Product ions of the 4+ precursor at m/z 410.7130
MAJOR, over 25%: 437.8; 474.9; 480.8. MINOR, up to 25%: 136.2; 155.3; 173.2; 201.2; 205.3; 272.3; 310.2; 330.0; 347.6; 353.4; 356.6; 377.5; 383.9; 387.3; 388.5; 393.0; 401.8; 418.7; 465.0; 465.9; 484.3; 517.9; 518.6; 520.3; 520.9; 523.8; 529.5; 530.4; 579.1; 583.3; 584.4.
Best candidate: AEEGPVEDTKPKPSR (confidence 99%)
Monoisotopic mass: 1638.8213 Da
Precursor error: +1.0 ppm
Matched intensity: 84%
Cleavages seen: 5 of 14
Protein: Troponin T, cardiac muscle (Tnnt2, P50752)
Protein positions: 67-81
Neutral mass: 1638.823 Da
Specificity: one end was not made by the enzyme
Peak identities: a2 = 173.2; b2 = 201.2; y9 3+ = 353.4; y11 3+ = 418.7; y12 3+ = 437.8; y13-H2O 3+ = 474.9; y13 3+ = 480.8; y14-H2O 3+ = 517.9; y14 3+ = 523.8; y9 2+ = 529.5

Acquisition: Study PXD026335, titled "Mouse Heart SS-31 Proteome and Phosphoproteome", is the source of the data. The sample analysed here came from Mus musculus. Recorded for this sample: material: heart; extract: phosphopeptide enrichment (Fe-IMAC); method: LTQ Orbitrap Velos, CID ion trap MS/MS. enzyme=trypsin. Peptide fragmentation: CID. The fragment scans are low resolution (about ±0.5 m/z).